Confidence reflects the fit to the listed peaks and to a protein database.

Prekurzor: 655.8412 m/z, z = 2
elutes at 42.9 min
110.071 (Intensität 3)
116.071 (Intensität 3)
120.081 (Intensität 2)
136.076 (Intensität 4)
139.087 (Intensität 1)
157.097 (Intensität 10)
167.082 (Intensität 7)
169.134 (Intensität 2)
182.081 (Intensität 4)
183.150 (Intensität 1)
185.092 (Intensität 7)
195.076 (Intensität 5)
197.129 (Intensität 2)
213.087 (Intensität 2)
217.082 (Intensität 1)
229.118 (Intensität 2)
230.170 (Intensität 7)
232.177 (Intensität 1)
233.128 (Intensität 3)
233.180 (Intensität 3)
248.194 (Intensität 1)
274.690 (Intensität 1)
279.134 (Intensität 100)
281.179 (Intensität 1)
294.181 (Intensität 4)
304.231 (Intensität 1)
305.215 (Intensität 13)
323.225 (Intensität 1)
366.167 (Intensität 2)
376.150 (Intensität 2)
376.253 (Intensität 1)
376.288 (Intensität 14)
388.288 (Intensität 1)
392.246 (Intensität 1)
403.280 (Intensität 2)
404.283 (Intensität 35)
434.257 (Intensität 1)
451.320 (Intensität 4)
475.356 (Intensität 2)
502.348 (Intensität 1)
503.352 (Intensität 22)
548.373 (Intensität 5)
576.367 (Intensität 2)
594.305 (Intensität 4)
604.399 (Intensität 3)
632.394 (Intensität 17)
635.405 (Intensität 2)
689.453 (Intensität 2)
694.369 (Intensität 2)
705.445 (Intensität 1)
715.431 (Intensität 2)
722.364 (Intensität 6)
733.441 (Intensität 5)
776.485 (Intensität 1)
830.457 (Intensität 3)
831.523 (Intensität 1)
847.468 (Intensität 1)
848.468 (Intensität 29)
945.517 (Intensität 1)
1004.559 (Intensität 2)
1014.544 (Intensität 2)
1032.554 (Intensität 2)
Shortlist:
- (+304.21)-VVETDPSPY - firm
Modifications: a TMTpro tag on the N-terminus; Formula: C53[13C]7H92N10[15N]2O20; Share of listed intensity explained: 77%; Backbone bonds with an ion: 8 of 8; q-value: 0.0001; Species: Homo sapiens; Neutral mass: 1309.668 Da; Specificity: one end was not made by the enzyme
Fragment annotation:
* 182.081 = y1
* 279.134 = y2
* 366.167 = y3
* 404.283 = b1
* 503.352 = b2
* 632.394 = b3
* 733.441 = b4
* 848.468 = b5
* 945.517 = b6
* 1032.554 = b7
* 715.431 = b4-H2O
* 830.457 = b5-H2O
* 1014.544 = b7-H2O
* 376.288 = a1
* 475.356 = a2
* 604.399 = a3
* 705.445 = a4
* 1004.559 = a7
* 157.097 = PS-CO internal
* 167.082 = PS-H2O internal
* 185.092 = PS internal
* 213.087 = DP internal
* 217.082 = TD internal
* 229.118 = VE internal
* 136.076 = imm(Y)
* 305.215 = tag ion

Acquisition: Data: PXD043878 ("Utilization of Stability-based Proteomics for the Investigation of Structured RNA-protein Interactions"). Organism of origin: Homo sapiens. Conditions of this sample: strain: LNCaP; material: nuclear lysate. Cleavage enzyme: trypsin. Acquisition details: instrument Orbitrap Exploris 480, fragmentation HCD.